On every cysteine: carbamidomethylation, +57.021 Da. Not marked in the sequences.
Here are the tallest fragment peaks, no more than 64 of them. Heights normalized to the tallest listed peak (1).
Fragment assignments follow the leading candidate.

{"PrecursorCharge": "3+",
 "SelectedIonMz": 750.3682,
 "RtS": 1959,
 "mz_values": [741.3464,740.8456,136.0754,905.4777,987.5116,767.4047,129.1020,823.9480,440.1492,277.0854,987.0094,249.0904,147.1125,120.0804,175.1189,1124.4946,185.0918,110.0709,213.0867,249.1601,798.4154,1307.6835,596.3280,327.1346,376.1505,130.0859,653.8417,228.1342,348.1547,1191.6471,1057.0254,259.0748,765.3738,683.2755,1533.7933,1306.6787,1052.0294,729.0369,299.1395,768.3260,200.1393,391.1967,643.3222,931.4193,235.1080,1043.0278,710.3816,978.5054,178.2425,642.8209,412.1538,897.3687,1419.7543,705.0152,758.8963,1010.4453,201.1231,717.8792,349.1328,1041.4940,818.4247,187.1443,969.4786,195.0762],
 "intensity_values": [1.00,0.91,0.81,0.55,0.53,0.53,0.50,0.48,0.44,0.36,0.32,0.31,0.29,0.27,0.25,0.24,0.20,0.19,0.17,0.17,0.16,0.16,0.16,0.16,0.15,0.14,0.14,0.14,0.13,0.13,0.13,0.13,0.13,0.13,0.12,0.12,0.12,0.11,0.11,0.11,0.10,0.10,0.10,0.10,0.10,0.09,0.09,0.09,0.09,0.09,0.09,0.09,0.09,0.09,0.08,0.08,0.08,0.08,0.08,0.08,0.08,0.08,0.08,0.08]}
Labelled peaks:
* 147.11 = y1
* 1191.65 = y10
* 596.33 = y10++
* 1306.68 = y11
* 653.84 = y11++
* 1419.75 = y12
* 710.38 = y12++
* 1533.79 = y13
* 767.40 = y13++
* 823.95 = y14++
* 905.48 = y15++
* 987.01 = y16++
* 277.09 = b2
* 440.15 = b3
* 129.10 = y1-H2O
* 130.09 = y1-NH3
* 758.90 = y13-NH3++
* 978.51 = y16-NH3++
* 213.09 = b2-CH4SO
* 259.07 = b2-H2O
* 376.15 = b3-CH4SO
* 249.09 = a2
* 412.15 = a3
* 729.04 = precursor-CH4SO+++
* 200.14 = internal IN-CO
* 201.12 = internal SI
* 228.13 = internal IN
* 299.14 = internal YY-CO
* 327.13 = internal YY
* 348.15 = internal PYS
* 391.20 = internal YIN
* 136.08 = imm. Y
* 987.51 = y16++ 13C
* 1307.68 = y11 13C
Best match: M(ox)EYYINIDNEKRGPYSIK [high, 90%]
PTMs: oxidation on M1
Elemental formula: C100H153N25O32S
Error: -0.3 ppm
Share of listed intensity explained: 59%
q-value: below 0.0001

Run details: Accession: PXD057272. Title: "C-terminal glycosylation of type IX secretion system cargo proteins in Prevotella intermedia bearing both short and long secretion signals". The sample under study is from Prevotella intermedia ATCC 25611 = DSM 20706. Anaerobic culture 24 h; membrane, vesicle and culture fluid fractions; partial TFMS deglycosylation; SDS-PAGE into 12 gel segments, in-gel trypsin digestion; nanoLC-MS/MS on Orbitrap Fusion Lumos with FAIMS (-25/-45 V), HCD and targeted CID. Digestion was done with trypsin. For these measurements the instrument was Orbitrap Fusion Lumos.